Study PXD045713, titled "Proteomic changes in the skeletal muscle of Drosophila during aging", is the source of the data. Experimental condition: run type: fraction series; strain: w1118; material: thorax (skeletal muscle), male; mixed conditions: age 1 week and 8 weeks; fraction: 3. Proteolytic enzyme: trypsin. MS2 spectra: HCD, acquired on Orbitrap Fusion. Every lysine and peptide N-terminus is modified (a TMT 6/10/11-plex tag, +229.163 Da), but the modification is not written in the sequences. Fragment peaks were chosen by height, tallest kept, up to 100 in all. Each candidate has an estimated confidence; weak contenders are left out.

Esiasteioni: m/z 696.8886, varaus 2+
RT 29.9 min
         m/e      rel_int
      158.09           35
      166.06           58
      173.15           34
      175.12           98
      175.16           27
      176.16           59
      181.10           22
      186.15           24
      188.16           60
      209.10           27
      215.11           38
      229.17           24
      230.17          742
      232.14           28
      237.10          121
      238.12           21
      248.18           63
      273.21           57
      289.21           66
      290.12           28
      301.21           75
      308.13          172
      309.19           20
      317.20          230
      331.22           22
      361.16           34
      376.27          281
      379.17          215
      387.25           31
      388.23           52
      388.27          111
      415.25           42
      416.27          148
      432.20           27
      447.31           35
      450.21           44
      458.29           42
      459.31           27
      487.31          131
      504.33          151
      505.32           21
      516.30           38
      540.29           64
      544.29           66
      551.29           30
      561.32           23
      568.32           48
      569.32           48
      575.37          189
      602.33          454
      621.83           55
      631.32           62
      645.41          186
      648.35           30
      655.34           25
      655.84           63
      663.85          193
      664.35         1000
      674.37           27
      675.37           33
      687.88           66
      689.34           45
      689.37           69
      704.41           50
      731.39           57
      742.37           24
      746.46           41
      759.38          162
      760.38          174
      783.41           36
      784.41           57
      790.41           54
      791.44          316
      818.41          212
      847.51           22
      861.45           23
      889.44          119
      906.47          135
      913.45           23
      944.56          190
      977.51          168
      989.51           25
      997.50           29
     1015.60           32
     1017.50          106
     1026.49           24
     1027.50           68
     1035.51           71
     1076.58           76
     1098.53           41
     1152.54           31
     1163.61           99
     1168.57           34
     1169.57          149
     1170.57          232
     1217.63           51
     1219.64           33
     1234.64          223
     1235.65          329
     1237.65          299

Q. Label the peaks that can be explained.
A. y1 at 376.27 | y2 at 504.33 | y3 at 575.37 | y4 at 704.41 | y5 at 791.44 | y6 at 906.47 | y7 at 977.51 | y8 at 1076.58 | b1 at 317.20 | b2 at 416.27 | b3 at 487.31 | b4 at 602.33 | b5 at 689.37 | b6 at 818.41 | b7 at 889.44 | b8 at 1017.50 | a1 at 289.21 | a2 at 388.27 | a3 at 459.31 | a6 at 790.41 | a7 at 861.45 | a8 at 989.51 | parent-H2O^2 at 687.88 | cleaved tag at 230.17

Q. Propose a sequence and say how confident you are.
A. SVADSEAQK
Confidence in the match: 99%

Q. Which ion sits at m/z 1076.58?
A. m/z 1076.58 is assigned as y8, that is, the last 8 residues (VADSEAQK), charge 1+.

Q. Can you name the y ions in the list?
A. y1, y2, y3, y4, y5, y6, y7 and y8.